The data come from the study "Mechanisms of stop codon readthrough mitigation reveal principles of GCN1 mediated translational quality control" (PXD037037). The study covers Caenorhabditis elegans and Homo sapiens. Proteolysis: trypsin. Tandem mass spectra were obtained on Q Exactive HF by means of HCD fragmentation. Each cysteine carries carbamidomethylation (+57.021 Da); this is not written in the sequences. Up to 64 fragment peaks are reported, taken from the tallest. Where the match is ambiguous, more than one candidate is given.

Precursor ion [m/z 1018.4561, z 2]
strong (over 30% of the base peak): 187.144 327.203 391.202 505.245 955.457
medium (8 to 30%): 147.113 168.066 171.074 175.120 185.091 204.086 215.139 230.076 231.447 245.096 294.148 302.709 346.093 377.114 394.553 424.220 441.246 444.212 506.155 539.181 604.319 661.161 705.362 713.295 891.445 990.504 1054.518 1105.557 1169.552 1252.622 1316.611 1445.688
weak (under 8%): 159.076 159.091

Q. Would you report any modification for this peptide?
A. Yes. Mods: oxidation on M5 and oxidation on M16.

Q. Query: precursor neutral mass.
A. 2034.898 Da, the result of (m/z minus 1.00728) times 2.

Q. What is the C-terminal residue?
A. Lysine, K.

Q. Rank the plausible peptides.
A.
1) TINDM[Oxidation]EFDVSYTVNPM[Oxidation]K	99%

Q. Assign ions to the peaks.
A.
147.113,y(1)+
187.144,a(2)+
215.139,b(2)+
230.076,internal-ND
245.096,internal-PM[Oxidation]
294.148,y(2)+
327.203,y(3)-CH4SO+
377.114,internal-NDM[Oxidation]
391.202,y(3)+
441.246,y(4)-CH4SO+
444.212,b(4)+
505.245,y(4)+
506.155,internal-NDM[Oxidation]E
539.181,internal-DM[Oxidation]EF
604.319,y(5)+
705.362,y(6)+
955.457,y(8)+
1054.518,y(9)+
1105.557,y(10)-CH4SO+
1169.552,y(10)+
1252.622,y(11)-CH4SO+
1316.611,y(11)+

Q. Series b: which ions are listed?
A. b2 and b4.

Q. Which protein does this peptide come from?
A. Chondroitin sulfate proteoglycan 4 (cpg-24, Q8WSN8, Caenorhabditis elegans), residues 142 to 158.

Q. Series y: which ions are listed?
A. y1, y2, y3, y4, y5, y6, y8, y9, y10 and y11.

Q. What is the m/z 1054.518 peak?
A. You are looking at y(9)+ at m/z 1054.518, which corresponds to the last 9 residues (VSYTVNPMK), charge 1+.